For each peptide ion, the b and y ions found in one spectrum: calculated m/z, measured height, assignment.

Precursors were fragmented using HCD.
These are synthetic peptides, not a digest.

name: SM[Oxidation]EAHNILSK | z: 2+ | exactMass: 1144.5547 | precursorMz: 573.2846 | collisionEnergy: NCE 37
M/Z	RelativeIntensity	Ion
147.113	0.610	y1
234.145	1.000	y2
235.075	0.400	b2
343.632	0.190	b6(2+)
347.229	0.280	y3
356.211	0.110	y6(2+)
364.117	0.190	b3
391.730	0.110	y7(2+)
400.174	0.040	b7(2+)
435.154	0.070	b4
456.251	0.090	y8(2+)
460.313	0.120	y4
529.769	0.080	y9(2+)
572.213	0.130	b5
574.356	0.270	y5
686.256	0.400	b6
711.415	0.390	y6
782.452	0.330	y7
799.340	0.380	b7
911.495	0.320	y8

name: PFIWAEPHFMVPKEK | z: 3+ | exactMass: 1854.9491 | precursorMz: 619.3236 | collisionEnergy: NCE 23
M/Z	RelativeIntensity	Ion
147.113	0.053	y1
245.128	0.667	b2
276.155	0.040	y2
358.213	0.267	b3
489.745	0.133	b8(2+)
501.303	0.107	y4
508.273	0.027	y8(2+)
544.292	0.053	b4
556.800	0.560	y9(2+)
563.279	0.053	b9(2+)
600.372	0.013	y5
615.329	0.067	b5
621.321	0.053	y10(2+)
628.800	0.040	b10(2+)
656.840	0.200	y11(2+)
678.334	0.040	b11(2+)
731.412	0.067	y6
744.372	0.187	b6
749.879	0.720	y12(2+)
790.908	0.013	b13(2+)
806.421	1.000	y13(2+)
855.429	0.040	b14(2+)
878.480	0.080	y7
879.955	0.240	y14(2+)
1112.592	0.067	y9

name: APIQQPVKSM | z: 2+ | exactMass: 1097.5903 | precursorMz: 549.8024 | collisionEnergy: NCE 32
M/Z	RelativeIntensity	Ion
150.058	0.370	y1
169.097	0.790	b2
237.090	0.650	y2
282.181	0.220	b3
365.185	0.720	y3
409.215	0.040	y7(2+)
410.240	0.360	b4
464.254	0.070	y4
475.277	0.100	b9(2+)
514.284	0.610	y9(2+)
538.298	0.680	b5
561.307	1.000	y5
635.351	0.090	b6
689.365	0.130	y6
734.420	0.380	b7
817.424	0.270	y7
862.515	0.110	b8
930.508	0.350	y8
1027.560	0.060	y9

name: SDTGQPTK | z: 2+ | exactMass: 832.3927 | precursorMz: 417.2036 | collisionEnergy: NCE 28
M/Z	RelativeIntensity	Ion
147.113	0.240	y1
203.066	0.470	b2
248.160	0.050	y2
304.114	0.080	b3
316.174	0.030	y6(2+)
345.213	0.630	y3
473.272	0.030	y4
530.293	0.390	y5
631.341	1.000	y6
746.368	0.160	y7

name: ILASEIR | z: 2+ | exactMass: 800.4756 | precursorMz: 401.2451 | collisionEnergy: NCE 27
M/Z	RelativeIntensity	Ion
175.119	0.040	y1
227.175	0.190	b2
288.203	0.120	y2
298.213	0.010	b3
417.246	0.020	y3
504.278	0.130	y4
575.315	1.000	y5
688.399	0.260	y6